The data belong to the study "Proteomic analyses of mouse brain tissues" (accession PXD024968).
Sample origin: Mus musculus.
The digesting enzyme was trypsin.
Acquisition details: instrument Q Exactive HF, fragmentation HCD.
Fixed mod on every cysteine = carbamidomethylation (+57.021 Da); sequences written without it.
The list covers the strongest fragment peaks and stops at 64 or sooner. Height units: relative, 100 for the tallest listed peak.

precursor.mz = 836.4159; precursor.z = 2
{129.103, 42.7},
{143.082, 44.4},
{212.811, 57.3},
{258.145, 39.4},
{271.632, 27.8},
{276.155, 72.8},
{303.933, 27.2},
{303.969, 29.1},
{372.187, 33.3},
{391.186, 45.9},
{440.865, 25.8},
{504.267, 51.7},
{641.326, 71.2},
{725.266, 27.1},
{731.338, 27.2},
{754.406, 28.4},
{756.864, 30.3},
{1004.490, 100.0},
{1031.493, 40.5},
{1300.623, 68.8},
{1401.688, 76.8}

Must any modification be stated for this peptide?
No modification to report.

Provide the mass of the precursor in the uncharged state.
The expression (m/z − 1.00728) × 2 evaluates to 1670.817 Da.

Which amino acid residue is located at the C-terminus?
Residue: lysine (K).

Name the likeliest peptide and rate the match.
AAQTSDSEKIHLDEK [0.99]

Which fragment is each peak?
- y1-H2O+, 129.103
- b2+, 143.082
- y2-H2O+, 258.145
- y2+, 276.155
- b4+, 372.187
- y3+, 391.186
- y4+, 504.267
- y5+, 641.326
- y6+, 754.406
- y13-NH3++, 756.864
- b10+, 1031.493
- y11+, 1300.623
- y12+, 1401.688

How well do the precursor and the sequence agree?
Error +3.6 ppm vs. calculated m/z 836.4128.

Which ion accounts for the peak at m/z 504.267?
m/z 504.267 is due to y4+, that is, the last 4 residues (LDEK), charge 1+.

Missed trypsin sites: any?
1 altogether: after K9.

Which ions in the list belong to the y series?
y2, y3, y4, y5, y6, y11 and y12.